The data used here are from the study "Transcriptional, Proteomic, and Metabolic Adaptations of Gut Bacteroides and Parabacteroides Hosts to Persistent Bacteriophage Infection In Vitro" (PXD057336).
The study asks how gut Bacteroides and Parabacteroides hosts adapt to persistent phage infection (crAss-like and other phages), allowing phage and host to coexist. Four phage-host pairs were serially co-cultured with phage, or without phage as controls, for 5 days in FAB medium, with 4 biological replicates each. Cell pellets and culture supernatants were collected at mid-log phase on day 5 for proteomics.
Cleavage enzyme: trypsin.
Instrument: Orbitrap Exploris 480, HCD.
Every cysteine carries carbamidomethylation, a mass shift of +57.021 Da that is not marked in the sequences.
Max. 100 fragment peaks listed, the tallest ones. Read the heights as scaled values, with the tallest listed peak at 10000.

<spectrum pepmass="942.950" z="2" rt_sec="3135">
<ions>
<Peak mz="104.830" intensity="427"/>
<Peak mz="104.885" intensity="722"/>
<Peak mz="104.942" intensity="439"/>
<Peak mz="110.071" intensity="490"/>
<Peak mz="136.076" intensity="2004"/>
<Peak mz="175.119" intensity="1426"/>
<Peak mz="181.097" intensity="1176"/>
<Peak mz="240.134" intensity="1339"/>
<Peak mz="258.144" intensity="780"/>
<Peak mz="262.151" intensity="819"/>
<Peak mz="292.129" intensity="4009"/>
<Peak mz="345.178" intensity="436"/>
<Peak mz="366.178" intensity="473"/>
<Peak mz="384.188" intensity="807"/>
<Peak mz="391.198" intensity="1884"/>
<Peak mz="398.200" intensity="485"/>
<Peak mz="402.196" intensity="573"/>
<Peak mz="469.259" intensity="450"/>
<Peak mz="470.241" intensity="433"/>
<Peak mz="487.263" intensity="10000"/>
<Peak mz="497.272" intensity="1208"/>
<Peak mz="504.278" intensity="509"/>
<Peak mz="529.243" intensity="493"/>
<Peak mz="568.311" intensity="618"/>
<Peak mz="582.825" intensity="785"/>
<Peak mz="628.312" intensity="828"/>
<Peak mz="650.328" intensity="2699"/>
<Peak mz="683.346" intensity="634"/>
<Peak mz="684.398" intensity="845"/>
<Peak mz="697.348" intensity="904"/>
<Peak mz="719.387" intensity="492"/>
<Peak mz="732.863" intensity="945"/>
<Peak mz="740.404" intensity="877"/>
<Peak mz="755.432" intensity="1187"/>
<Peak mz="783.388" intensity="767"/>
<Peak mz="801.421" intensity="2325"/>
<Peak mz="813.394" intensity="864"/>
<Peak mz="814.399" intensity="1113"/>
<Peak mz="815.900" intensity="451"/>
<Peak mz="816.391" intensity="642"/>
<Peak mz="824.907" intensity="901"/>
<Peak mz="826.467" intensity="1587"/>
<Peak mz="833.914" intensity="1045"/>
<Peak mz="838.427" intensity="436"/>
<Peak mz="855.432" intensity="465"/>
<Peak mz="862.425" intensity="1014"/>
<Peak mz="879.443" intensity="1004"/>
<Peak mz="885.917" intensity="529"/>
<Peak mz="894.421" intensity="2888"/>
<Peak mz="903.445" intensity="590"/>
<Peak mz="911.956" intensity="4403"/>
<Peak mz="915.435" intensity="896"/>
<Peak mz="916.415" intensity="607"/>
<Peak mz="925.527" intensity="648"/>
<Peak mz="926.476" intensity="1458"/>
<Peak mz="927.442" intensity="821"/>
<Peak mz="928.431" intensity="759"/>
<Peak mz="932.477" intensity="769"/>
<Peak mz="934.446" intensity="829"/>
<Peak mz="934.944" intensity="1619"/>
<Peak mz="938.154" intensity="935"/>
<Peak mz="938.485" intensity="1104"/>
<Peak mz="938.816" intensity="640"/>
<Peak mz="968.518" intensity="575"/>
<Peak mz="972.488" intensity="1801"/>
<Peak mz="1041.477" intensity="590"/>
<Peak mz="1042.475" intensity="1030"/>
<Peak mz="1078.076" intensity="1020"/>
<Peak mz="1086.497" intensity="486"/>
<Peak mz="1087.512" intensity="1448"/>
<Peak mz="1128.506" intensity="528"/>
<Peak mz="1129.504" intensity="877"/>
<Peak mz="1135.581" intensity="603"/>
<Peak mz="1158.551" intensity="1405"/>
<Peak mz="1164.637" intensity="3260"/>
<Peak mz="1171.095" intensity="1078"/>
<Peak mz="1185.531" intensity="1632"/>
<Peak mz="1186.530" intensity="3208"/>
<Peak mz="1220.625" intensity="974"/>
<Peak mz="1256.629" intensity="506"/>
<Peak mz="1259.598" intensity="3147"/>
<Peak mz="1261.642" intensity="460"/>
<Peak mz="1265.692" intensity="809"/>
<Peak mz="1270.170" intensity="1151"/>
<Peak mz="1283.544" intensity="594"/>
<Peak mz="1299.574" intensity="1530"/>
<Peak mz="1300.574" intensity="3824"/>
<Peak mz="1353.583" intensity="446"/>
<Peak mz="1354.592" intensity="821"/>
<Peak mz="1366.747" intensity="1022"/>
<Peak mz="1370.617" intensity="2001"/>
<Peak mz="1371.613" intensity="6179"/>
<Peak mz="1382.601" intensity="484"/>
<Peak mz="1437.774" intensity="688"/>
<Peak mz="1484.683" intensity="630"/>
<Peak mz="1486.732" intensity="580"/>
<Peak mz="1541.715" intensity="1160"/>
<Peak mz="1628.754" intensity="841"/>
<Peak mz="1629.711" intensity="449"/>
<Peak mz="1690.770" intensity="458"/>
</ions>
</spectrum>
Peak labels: 175.12 -> y_1 +R, 262.15 -> y_2 +S, 487.26 -> y_4 +PQ, 650.33 -> y_5 +Y, 813.39 -> y_6 +Y, 927.44 -> y_7 +N, 1041.48 -> y_8 +N, 1128.51 -> y_9 +S, 1185.53 -> y_10 +G, 1299.57 -> y_11 +N, 1370.62 -> y_12 +A, 258.14 -> b_3 +GTV, 345.18 -> b_4 +S, 402.20 -> b_5 +G, 470.24 -> y_4-NH3, 1353.58 -> y_12-NH3, 240.13 -> b_3-H2O, 384.19 -> b_5-H2O, 497.27 -> b_6-H2O, 568.31 -> b_7-H2O, 136.08 -> Imm-Y
Possible sequences:
- GTVSGIANGSNNYYPQSR, 0.99
Modifications: none
Molecular formula: C79H121N25O29
Calculated mass: 1883.8762 Da
Intensity explained: 26%
Bond coverage: 14 of 17
Precursor neutral mass: 1883.885 Da